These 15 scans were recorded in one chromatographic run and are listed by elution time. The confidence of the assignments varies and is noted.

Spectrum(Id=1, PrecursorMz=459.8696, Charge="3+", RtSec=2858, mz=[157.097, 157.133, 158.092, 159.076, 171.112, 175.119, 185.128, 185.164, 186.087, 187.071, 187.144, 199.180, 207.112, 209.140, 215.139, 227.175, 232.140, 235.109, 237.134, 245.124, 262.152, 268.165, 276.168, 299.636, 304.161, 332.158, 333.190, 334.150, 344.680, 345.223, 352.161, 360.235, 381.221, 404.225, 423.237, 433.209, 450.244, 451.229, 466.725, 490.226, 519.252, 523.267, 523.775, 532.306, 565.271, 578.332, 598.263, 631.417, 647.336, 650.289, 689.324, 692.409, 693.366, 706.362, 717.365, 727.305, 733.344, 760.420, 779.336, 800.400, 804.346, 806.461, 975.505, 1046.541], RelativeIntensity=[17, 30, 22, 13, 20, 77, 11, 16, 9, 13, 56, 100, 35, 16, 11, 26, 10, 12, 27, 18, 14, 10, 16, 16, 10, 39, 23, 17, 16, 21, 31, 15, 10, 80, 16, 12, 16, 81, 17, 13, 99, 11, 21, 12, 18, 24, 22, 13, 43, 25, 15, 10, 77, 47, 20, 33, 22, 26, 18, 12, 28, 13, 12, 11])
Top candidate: unknown

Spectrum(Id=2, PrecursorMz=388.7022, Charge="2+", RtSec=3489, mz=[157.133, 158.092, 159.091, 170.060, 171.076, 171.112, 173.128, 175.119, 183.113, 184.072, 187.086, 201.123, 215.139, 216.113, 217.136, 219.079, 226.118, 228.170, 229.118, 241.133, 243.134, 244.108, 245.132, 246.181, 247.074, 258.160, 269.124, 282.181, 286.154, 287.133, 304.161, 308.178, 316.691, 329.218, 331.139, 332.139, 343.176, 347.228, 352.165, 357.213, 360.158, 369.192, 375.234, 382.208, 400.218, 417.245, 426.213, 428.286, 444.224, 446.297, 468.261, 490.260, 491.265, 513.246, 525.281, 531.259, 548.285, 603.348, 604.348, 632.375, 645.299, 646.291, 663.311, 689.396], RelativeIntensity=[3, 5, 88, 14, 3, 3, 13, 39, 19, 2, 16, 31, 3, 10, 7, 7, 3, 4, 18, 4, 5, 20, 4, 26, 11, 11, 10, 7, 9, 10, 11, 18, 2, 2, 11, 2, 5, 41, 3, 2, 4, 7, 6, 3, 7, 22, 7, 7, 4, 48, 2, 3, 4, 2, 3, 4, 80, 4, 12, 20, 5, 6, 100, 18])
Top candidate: no peptide assigned
Part of the spectrum fits: SGWVTVK, charge 2, m/z 388.72; its peaks: y2 at 246.18; b3 at 331.14; y3 at 347.23; y4 at 446.30; b5 at 531.26; y5 at 632.38; y6 at 689.40

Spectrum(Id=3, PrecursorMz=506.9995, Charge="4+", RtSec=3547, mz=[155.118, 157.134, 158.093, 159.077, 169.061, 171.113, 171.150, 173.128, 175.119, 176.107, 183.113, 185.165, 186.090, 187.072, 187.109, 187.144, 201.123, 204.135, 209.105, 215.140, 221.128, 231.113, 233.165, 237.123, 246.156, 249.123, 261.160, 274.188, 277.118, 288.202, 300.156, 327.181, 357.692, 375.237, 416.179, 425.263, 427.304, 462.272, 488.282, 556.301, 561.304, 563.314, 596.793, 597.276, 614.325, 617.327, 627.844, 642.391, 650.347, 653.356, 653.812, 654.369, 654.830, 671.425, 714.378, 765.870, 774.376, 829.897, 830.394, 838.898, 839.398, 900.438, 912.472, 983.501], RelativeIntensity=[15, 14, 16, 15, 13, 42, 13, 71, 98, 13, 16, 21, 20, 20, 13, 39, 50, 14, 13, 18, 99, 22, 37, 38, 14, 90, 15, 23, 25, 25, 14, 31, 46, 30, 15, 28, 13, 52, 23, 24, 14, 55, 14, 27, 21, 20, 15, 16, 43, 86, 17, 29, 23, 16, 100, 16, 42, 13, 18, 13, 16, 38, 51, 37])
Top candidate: none found

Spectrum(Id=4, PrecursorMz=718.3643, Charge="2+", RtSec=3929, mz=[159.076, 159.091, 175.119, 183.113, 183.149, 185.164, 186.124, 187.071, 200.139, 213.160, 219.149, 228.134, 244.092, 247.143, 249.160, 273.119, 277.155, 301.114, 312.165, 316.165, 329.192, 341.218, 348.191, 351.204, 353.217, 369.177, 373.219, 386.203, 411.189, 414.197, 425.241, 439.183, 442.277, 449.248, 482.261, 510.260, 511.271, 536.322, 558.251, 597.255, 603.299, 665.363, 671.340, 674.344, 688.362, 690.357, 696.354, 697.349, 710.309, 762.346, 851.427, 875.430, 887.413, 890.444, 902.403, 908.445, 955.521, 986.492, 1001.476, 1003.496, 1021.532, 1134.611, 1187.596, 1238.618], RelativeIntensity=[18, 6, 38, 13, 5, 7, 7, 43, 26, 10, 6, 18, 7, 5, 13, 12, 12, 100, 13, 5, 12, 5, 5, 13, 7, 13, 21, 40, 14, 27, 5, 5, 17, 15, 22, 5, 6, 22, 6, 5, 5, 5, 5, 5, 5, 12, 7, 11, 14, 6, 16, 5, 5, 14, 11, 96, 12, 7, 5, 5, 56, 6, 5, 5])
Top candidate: unassigned

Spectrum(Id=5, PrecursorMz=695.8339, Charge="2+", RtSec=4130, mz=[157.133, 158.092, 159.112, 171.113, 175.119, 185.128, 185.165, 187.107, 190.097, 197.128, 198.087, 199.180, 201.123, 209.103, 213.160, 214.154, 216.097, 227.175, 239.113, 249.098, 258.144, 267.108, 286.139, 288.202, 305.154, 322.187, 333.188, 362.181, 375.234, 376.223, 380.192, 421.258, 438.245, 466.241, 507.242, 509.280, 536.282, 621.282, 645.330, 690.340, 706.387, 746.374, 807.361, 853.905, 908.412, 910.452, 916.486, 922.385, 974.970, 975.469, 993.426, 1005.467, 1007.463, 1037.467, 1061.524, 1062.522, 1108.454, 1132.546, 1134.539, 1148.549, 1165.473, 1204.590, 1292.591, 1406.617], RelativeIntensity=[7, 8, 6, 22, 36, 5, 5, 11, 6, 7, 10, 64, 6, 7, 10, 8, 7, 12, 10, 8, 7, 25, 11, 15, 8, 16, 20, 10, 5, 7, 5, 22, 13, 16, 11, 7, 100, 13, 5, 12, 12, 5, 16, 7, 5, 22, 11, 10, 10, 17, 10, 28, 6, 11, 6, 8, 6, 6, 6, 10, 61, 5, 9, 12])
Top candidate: no reliable match
Part of the spectrum fits: LIGDADWNSDSAK, charge 2, m/z 696.32; its peaks: b2 at 227.18; y5 at 507.24; y6 at 621.28; y7 at 807.36; y8 at 922.39; y9 at 993.43; y10 at 1108.45; y11 at 1165.47

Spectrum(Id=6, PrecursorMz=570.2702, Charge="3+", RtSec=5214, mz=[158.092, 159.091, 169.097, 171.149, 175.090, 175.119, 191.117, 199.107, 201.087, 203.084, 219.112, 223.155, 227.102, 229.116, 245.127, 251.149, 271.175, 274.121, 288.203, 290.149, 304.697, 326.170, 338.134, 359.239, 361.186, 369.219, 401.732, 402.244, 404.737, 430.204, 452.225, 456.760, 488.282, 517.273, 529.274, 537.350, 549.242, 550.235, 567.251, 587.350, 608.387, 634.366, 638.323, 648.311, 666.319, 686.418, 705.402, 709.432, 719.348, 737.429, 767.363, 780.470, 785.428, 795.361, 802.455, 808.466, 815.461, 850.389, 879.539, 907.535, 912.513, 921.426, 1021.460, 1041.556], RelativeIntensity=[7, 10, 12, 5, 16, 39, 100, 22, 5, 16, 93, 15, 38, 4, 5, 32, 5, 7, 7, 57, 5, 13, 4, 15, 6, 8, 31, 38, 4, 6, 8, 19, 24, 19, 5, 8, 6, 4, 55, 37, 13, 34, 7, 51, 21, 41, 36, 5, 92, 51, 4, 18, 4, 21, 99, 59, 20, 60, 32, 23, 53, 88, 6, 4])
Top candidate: unidentified
Part of the spectrum fits: HLSNDVEPEVVEALR, charge 3, m/z 569.63; its peaks: y1 at 175.12; b2 at 251.15; y2 at 288.20; y3 at 359.24; b4 at 452.23; y4 at 488.28; b5 at 567.25; y5 at 587.35; b6 at 666.32; y6 at 686.42; b7 at 795.36; y7 at 815.46; y8 at 912.51; b9 at 1021.46; y9 at 1041.56

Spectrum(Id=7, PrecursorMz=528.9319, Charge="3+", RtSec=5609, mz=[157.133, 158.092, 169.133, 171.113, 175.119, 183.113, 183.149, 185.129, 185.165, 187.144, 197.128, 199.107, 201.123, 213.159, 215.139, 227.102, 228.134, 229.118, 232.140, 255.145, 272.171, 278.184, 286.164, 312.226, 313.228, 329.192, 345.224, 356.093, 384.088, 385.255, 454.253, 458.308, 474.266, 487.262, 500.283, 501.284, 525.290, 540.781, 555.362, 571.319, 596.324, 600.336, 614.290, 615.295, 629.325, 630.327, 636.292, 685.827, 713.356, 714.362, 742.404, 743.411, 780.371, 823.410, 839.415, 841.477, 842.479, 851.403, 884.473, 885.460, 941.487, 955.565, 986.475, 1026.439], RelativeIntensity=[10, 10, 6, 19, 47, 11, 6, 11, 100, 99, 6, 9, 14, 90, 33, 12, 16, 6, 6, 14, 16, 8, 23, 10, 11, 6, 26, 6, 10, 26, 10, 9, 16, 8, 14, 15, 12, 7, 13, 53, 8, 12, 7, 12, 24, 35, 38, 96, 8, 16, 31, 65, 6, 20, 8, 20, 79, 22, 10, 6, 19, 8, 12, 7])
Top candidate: none found

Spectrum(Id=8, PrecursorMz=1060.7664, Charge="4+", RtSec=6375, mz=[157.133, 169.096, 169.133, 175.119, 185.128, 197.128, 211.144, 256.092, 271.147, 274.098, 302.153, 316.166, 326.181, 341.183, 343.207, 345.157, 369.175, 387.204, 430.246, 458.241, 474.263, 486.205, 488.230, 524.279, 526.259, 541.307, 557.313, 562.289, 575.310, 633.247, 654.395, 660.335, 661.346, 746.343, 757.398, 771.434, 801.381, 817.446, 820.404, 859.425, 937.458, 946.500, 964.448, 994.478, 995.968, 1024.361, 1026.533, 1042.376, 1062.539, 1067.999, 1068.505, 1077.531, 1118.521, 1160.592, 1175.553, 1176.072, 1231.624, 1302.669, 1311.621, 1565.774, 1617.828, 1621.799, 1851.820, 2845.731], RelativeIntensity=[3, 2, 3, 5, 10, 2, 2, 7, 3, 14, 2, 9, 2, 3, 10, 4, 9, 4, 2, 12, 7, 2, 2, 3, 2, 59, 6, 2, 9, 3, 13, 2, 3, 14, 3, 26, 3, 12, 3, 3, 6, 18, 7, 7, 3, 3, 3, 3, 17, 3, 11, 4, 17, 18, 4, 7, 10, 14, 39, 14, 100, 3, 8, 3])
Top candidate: none found

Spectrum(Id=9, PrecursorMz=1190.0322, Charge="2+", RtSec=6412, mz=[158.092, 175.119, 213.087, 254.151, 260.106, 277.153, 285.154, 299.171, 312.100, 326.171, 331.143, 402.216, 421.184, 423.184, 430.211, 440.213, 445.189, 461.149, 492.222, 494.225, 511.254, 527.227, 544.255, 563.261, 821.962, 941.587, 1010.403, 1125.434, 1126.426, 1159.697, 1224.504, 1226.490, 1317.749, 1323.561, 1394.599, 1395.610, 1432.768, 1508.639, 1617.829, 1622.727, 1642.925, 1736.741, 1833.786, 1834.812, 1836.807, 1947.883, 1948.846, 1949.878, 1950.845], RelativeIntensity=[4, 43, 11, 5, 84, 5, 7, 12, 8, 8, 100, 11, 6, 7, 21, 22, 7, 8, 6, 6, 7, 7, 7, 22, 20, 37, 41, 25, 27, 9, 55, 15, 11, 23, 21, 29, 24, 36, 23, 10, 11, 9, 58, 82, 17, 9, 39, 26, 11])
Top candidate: no reliable match

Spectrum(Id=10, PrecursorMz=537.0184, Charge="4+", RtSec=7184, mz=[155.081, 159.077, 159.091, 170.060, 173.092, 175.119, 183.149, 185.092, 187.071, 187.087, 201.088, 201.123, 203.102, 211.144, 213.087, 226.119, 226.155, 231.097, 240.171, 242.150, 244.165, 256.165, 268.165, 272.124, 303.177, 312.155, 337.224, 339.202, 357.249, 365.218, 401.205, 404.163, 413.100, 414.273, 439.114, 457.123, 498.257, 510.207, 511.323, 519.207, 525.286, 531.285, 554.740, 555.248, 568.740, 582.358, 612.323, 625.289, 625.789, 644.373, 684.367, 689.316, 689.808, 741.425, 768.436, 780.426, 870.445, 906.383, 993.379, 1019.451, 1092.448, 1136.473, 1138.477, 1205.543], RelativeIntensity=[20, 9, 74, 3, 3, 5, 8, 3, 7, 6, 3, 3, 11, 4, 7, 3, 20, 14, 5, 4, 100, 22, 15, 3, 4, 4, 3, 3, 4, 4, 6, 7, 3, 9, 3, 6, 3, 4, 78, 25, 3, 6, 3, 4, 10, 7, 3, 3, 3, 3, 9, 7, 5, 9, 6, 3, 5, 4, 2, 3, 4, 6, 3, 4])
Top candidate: no peptide assigned

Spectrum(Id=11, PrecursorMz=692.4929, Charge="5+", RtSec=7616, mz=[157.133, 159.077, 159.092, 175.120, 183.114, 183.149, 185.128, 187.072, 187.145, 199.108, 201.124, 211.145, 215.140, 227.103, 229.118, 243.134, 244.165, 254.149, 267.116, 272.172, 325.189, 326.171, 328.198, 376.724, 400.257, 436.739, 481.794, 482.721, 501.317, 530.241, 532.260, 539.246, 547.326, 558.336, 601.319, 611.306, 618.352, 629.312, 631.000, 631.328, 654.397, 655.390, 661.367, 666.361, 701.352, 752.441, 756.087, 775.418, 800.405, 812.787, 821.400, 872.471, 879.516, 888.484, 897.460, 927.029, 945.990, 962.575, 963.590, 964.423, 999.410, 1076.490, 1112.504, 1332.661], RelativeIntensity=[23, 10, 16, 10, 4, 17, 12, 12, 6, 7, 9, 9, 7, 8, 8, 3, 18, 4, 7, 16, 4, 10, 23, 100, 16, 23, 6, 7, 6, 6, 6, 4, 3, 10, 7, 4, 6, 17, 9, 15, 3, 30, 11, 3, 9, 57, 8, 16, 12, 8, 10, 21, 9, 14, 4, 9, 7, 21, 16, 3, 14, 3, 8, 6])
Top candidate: unknown
Part of the spectrum fits: MYFEGLEELPLPPGAVVGR, charge 3, m/z 692.03; its peaks: y1 at 175.12; y5 at 501.32; y6 at 558.34; y7 at 655.39; y8 at 752.44; y10 at 962.58; b8 at 999.41; b9 at 1112.50

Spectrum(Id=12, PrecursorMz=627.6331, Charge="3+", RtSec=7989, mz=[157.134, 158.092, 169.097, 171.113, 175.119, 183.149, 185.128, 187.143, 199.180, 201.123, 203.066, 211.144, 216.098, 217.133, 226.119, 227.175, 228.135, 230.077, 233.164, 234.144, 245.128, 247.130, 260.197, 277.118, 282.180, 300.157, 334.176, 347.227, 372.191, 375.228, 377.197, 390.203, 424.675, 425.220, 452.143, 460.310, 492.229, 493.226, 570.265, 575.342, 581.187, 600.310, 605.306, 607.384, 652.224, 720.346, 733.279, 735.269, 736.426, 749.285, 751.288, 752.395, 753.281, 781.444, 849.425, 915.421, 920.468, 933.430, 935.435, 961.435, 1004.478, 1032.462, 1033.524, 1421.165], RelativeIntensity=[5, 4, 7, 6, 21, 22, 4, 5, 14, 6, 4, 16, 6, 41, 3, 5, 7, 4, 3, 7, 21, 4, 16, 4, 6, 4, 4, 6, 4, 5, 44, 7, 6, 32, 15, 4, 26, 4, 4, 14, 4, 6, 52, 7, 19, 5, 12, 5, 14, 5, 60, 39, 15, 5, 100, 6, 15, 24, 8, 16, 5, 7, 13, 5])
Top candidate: no reliable match

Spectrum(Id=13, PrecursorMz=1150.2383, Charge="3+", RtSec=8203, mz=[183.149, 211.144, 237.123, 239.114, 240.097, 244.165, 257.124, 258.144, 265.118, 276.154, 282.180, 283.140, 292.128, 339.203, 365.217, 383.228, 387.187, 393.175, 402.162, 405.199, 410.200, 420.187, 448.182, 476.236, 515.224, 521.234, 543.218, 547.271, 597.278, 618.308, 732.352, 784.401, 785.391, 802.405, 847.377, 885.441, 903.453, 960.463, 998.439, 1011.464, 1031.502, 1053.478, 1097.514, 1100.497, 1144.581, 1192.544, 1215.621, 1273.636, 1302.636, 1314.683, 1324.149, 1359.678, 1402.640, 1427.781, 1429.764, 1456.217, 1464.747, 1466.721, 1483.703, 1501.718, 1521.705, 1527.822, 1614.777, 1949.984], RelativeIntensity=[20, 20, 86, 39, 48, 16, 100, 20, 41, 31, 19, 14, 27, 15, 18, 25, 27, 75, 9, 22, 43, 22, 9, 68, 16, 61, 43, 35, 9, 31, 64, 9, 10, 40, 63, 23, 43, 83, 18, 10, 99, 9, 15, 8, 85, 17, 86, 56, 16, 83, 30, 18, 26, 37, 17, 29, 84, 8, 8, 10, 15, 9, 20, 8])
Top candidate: no reliable match

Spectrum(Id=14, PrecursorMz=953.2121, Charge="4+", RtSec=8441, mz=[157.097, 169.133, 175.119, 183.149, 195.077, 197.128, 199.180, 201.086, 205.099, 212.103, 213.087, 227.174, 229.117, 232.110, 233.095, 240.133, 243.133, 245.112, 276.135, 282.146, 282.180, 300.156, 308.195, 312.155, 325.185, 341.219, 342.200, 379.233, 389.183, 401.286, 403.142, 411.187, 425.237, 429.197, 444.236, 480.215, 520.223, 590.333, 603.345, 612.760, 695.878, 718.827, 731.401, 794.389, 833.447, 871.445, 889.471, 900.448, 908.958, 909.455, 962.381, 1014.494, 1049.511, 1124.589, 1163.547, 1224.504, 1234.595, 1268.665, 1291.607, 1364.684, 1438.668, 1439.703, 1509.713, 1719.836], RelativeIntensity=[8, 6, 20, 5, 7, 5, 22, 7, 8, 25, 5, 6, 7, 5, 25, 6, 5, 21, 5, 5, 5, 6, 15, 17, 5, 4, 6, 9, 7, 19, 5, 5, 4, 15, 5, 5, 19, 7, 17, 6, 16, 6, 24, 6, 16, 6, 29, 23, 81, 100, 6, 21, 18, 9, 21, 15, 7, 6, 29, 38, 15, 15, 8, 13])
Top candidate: unknown
Part of the spectrum fits: TMMGVTSADMAQLVETLPNPPLAFGANC[Carbamidomethyl]GTGASDILR, charge 4, m/z 952.46; its peaks: y1 at 175.12; b2 at 233.10; y3 at 401.29; b5 at 520.22; y5 at 603.35; y7 at 731.40; y9 at 889.47; y10 at 1049.51; y11 at 1163.55; b12 at 1224.50; y13 at 1291.61; y14 at 1438.67; y15 at 1509.71

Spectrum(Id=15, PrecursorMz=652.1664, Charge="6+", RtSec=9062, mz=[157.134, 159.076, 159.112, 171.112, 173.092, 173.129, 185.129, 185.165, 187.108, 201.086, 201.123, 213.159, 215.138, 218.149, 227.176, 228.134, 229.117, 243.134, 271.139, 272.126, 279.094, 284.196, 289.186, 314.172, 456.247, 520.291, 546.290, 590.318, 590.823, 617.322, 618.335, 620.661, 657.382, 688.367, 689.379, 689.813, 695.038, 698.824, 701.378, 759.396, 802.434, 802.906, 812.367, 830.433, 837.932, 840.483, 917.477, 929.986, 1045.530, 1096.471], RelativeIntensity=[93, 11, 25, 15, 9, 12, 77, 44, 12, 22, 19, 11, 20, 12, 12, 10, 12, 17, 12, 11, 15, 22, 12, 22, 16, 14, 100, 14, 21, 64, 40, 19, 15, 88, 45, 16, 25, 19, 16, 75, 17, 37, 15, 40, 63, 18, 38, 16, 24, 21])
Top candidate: unidentified

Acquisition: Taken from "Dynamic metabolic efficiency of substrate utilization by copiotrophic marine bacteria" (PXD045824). Species listed for the study: Alteromonas macleodii and Ruegeria pomeroyi DSS-3. Sample details: strain: DSS-3; material: cells; medium: acetate. Proteolytic enzyme: trypsin. Source instrument: Orbitrap Fusion.